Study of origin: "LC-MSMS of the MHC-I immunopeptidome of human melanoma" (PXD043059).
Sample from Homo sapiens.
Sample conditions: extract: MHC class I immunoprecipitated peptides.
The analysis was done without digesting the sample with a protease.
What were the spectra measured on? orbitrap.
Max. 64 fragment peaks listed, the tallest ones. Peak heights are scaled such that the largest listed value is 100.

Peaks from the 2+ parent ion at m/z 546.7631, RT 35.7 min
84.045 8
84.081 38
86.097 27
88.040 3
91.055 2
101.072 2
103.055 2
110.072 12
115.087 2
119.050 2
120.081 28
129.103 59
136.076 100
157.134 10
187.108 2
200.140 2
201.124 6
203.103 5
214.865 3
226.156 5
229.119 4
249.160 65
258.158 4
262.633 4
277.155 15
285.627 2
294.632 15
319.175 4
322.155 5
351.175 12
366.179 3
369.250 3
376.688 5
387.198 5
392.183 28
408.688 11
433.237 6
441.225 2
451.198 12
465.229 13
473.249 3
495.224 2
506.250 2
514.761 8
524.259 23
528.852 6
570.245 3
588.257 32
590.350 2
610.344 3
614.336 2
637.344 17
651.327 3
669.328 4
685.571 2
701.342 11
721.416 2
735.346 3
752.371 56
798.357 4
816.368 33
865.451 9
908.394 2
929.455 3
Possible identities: {"YLDIHERM[+15.9949]": "99%"}
PTMs: oxidation on M8 | Monoisotopic mass: 1091.5070 Da | Precursor mass error: +4.3 ppm | Protein's organism: Homo sapiens | Neutral mass: 1091.512 Da
Assigned peaks: 84.045 immonium E-H2O | 86.097 immonium L/I | 88.040 immonium D | 110.072 immonium H | 136.076 immonium Y | 201.124 int LD-CO | 229.119 int LD | 249.160 a2+ | 258.158 y2-CH4SO+ | 262.633 y4-CH4SO++ | 277.155 b2+ | 285.627 y4-H2O++ | 294.632 y4++ | 319.175 y5-CH4SO++ | 322.155 y2+ | 351.175 y5++ | 366.179 int DIH | 376.688 y6-CH4SO++ | 387.198 y3-CH4SO+ | 392.183 b3+ | 408.688 y6++ | 451.198 y3+ | 465.229 y7++ | 495.224 int DIHE | 514.761 prec-CH4SO++ | 524.259 y4-CH4SO+ | 570.245 y4-H2O+ | 588.257 y4+ | 637.344 y5-CH4SO+ | 701.342 y5+ | 752.371 y6-CH4SO+ | 798.357 y6-H2O+ | 816.368 y6+ | 865.451 y7-CH4SO+ | 929.455 y7+